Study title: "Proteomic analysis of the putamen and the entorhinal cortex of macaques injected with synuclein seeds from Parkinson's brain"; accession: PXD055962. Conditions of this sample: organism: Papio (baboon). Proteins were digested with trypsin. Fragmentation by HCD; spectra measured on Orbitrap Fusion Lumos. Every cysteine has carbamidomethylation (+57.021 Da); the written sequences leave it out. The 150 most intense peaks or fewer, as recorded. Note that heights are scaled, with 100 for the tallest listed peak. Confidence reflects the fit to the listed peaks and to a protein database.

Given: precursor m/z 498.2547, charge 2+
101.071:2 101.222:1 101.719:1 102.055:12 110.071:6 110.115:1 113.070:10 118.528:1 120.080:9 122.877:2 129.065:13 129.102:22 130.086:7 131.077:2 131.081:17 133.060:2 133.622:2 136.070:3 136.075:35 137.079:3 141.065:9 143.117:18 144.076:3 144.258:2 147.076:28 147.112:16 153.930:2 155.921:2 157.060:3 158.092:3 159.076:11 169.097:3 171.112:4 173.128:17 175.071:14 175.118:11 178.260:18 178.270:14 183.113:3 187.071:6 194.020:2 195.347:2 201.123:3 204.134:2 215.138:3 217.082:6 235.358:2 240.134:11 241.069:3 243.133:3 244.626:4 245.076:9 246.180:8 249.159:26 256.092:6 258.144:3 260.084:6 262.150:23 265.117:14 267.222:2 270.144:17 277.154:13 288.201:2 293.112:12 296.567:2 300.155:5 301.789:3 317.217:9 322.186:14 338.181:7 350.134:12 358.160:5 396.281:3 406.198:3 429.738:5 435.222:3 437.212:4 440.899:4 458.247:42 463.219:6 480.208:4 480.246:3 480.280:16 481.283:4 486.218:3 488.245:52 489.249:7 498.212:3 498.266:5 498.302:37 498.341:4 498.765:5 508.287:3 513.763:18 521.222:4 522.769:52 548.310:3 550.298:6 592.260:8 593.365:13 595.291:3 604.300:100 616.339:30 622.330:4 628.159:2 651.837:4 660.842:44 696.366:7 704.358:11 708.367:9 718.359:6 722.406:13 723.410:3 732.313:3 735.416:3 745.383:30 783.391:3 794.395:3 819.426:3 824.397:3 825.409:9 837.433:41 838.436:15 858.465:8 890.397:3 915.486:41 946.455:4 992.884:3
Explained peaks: 147.112 is y1, 246.180 is y2, 317.217 is y3, 480.280 is y4, 593.365 is y5, 722.406 is y6, 837.433 is y7, 159.076 is b2, 129.102 is y1-H2O, 130.086 is y1-NH3, 819.426 is y7-H2O, 141.065 is b2-H2O, 256.092 is b3-H2O, 732.313 is b7-H2O, 131.081 is a2, 102.055 is Imm-E, 136.075 is Imm-Y, 137.079 is Imm-Y isotope, 481.283 is y4 isotope, 723.410 is y6 isotope, 838.436 is y7 isotope
Hits: {"GTDELYAVK": "99%"}
Mods: none
Precursor mass error: -2.3 ppm
Bond coverage: 7 of 8
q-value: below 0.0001
Protein match: Protein kinase C (PRKCB, A0A8I5MXX9)
Location: 363-371
Precursor neutral mass: 994.495 Da